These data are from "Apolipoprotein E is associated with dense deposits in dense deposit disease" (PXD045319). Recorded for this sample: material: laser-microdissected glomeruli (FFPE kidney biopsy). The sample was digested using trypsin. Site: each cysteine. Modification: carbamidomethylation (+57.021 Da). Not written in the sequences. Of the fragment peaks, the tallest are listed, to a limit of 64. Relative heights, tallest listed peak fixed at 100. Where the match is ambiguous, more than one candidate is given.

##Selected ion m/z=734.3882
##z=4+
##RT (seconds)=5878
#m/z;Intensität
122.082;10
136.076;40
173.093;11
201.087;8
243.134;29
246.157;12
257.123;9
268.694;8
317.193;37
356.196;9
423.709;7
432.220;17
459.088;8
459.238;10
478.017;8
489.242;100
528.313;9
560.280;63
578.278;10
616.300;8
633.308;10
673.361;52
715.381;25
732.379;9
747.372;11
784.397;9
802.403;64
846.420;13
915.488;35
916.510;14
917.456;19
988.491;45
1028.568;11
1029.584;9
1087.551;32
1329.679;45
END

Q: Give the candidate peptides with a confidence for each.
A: VGAGAPVYMAAVLEYLTAEILELAGN[Deamidated]AAR
Assignment confidence: 0.99

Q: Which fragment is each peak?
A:
489.242 y5
802.403 y8
560.280 y6
673.361 y7
1329.679 b14
988.491 b11
136.076 imm Y
317.193 y3
915.488 y9
1087.551 b12
243.134 internal LE
715.381 b8
917.456 b10
432.220 y4
846.420 b9
246.157 y2
173.093 internal TA
1028.568 y10
633.308 internal PVYMAA
784.397 y8-H2O
356.196 b5
257.123 internal GAGA
201.087 internal AE

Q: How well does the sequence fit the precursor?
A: Compared with the calculated m/z (734.3875), the error amounts to +1.0 ppm.

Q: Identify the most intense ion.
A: That peak, m/z 489.242, is y5: the last 5 residues (GNAAR), charge 1+.

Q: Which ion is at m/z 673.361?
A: Assignment for m/z 673.361: y7, i.e. the last 7 residues (LAGNAAR), charge 1+.